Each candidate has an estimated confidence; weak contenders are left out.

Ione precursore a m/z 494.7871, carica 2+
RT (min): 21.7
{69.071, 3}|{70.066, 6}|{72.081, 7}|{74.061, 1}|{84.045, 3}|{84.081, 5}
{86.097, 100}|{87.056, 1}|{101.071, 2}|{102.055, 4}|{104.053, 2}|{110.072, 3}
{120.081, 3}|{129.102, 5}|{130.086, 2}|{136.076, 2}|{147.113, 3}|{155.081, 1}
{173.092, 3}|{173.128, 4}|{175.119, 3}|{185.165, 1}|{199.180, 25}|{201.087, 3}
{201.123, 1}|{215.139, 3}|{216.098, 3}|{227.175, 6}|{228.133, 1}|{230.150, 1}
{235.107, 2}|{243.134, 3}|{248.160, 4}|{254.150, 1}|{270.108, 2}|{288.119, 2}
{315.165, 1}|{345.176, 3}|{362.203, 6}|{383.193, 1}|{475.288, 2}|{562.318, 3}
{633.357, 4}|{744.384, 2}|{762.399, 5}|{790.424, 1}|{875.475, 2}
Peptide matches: {"ILEASLNTK": "confident, 99%"}
Modifications: none
Chemical formula: C43H77N11O15
Theoretical neutral mass: 987.5601 Da
Intensity explained: 85%
Bond coverage: 8 of 8
Cleavage: one end was not made by the enzyme
Residues whose order the peaks leave open: none
Peak annotations: 74.061 -> imm T | 84.045 -> imm E-H2O | 84.081 -> imm K-NH3 | 86.097 -> imm L/I | 87.056 -> imm N | 102.055 -> imm E | 129.102 -> y1-H2O | 130.086 -> y1-NH3 | 147.113 -> y1 | 173.092 -> internal EA-CO | 173.128 -> internal SL-CO | 199.180 -> a2 | 201.087 -> internal EA | 201.123 -> internal SL | 215.139 -> internal LE-CO | 216.098 -> internal NT | 227.175 -> b2 | 228.133 -> internal LN | 230.150 -> y2-H2O | 243.134 -> internal LE | 248.160 -> y2 | 270.108 -> internal EAS-H2O | 288.119 -> internal EAS | 315.165 -> internal SLN | 345.176 -> y3-NH3 | 362.203 -> y3 | 475.288 -> y4 | 562.318 -> y5 | 633.357 -> y6 | 744.384 -> y7-H2O | 762.399 -> y7 | 875.475 -> y8

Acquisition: Proteolytic enzyme: trypsin. Tandem mass spectra were obtained by HCD.